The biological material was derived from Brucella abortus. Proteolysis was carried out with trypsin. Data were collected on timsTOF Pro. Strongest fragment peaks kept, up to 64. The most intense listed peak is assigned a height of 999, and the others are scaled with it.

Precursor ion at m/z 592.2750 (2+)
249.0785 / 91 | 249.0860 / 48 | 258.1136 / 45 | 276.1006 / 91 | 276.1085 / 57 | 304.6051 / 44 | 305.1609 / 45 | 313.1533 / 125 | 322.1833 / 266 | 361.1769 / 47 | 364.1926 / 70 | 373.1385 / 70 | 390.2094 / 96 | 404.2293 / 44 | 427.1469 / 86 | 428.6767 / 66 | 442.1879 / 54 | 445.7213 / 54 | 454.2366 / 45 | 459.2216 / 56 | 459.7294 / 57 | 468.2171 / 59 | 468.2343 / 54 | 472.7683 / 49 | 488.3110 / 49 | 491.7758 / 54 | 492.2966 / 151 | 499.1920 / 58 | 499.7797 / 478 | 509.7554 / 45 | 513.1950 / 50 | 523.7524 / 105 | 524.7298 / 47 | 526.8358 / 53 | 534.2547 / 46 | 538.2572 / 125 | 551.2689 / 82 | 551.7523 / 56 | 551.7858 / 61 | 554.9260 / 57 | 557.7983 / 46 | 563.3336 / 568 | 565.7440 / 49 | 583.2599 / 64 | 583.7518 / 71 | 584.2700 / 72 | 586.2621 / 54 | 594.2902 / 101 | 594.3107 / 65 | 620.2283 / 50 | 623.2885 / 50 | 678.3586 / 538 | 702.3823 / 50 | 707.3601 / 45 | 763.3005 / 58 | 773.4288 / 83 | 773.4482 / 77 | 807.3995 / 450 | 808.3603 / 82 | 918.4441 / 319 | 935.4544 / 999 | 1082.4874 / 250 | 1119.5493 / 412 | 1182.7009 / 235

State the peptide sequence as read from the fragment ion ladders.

The precursor ion at m/z 592.2750 carries charge 2+, so its neutral mass is 1182.535 Da.

y ladder as read from the C-terminus, with water plus a proton (19.018) as the base:
y2 322.1833: +303.1655 = maybe F + R; order not shown
y4 492.2966: +170.1133 = maybe A + V, or G + L/I; order not shown
y5 563.3336: +71.0370 = A
y6 678.3586: +115.0250 = D
y7 807.3995: +129.0409 = E
y8 935.4544: +128.0549 = Q
y9 1082.4874: +147.0330 = M(+15.99)
MH+ - last y ion: 101.06 = T

b series from the N-terminal end, starting value H+ (1.007):
b2 249.0860: +248.0787 = maybe M(+15.99) + T; order not shown
b ion 763.3005: +514.2145 = a stretch of undetermined residues
How far from the last b ion to MH+ minus water? 402.23 = a stretch of undetermined residues

Between the cleavages of b 763.3005 and y 492.2966, by the precursor mass: 71.05 = A
Between the cleavages of b 763.3005 and y 322.1833, by the precursor mass: 99.07 = V

Result: TM(+15.99)QEDAAV[303.1655], incomplete where a mass is shown.

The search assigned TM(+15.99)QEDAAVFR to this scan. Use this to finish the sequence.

303.1655: FR, 303.170 by calculation
Whole peptide: calculated 1182.534 Da, measured 1182.535.

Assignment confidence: secure
Assignments: y8 at 935.4544, y5 at 563.3336, y6 at 678.3586, y7 at 807.3995, y8-NH3 at 918.4441, y2 at 322.1833, y9 at 1082.4874, y4 at 492.2966, b3-CH4SO at 313.1533, int M(+15.99)Q at 276.1006, precursor-NH3++ at 583.7518, int QED at 373.1385, precursor-H2O++ at 583.2599, b7 at 763.3005, y8-H2O++ at 459.2216, y8++ at 468.2343, b2 at 249.0860, y2-NH3 at 305.1609, y3-NH3 at 404.2293